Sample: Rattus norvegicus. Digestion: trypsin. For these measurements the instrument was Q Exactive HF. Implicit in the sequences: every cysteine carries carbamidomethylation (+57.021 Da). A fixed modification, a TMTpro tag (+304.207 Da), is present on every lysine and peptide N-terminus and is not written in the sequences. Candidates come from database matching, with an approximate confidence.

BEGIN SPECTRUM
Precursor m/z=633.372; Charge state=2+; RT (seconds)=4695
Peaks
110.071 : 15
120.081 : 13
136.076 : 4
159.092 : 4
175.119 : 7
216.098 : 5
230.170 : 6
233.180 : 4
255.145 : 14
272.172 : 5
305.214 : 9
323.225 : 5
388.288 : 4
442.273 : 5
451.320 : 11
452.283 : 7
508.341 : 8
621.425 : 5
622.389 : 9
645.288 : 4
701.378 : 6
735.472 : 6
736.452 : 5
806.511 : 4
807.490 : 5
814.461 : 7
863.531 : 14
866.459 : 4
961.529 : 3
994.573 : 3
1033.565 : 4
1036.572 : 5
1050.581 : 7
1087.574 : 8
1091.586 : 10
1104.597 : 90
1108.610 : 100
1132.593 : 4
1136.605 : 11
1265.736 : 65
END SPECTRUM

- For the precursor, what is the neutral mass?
  Multiplying (m/z − 1.00728) by 2 gives a neutral mass of 1264.729 Da.

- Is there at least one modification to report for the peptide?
  The answer is no.

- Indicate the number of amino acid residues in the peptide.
  Peptide length = 9 residues.

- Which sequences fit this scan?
  1. FLGLAGMPR (confident)

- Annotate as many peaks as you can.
  - immonium F, 120.081
- y1, 175.119
- y2-NH3, 255.145
- y2, 272.172
- tag ion, 305.214
- b1, 452.283
- b3, 622.389
- y7, 701.378
- b4, 735.472
- b5, 806.511
- y8, 814.461
- b6, 863.531
- b7, 994.573
- precursor, 1265.736

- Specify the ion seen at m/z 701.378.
  m/z 701.378 = y7; the last 7 residues (GLAGMPR), charge 1+.

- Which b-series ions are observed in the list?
  b1, b3, b4, b5, b6 and b7.